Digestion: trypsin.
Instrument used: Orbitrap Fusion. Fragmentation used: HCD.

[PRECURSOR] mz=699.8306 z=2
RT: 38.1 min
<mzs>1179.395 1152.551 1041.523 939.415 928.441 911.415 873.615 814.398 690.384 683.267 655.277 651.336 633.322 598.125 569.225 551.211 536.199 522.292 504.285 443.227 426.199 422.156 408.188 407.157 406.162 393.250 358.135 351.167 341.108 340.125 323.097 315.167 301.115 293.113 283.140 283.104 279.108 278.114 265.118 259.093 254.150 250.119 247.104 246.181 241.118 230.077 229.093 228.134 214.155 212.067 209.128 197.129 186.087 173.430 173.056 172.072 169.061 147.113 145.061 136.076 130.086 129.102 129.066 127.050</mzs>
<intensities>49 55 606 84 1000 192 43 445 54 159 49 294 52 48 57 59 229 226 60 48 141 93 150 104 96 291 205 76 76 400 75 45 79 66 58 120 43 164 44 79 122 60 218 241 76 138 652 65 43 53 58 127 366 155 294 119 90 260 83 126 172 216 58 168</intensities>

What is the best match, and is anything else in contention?
  GDGQINYEEFVK (prob. 99%)

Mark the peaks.
mz,ion
129.10,y1-H2O
130.09,y1-NH3
136.08,imm. Y
145.06,a2
147.11,y1
173.06,b2
186.09,int. GQ
212.07,b3-H2O
228.13,int. IN
230.08,b3
246.18,y2
250.12,int. NY-CO
259.09,int. EE
265.12,int. YE-CO
278.11,int. NY
293.11,int. YE
301.12,int. DGQ
340.13,b4-H2O
341.11,b4-NH3
358.14,b4
393.25,y3
406.16,int. EEF
407.16,int. NYE
422.16,int. YEE
504.29,y4-H2O
522.29,y4
536.20,int. NYEE
569.23,int. YEEF
633.32,y5-H2O
651.34,y5
814.40,y6
911.42,y7-NH3
928.44,y7
1041.52,y8
1152.55,y9-NH3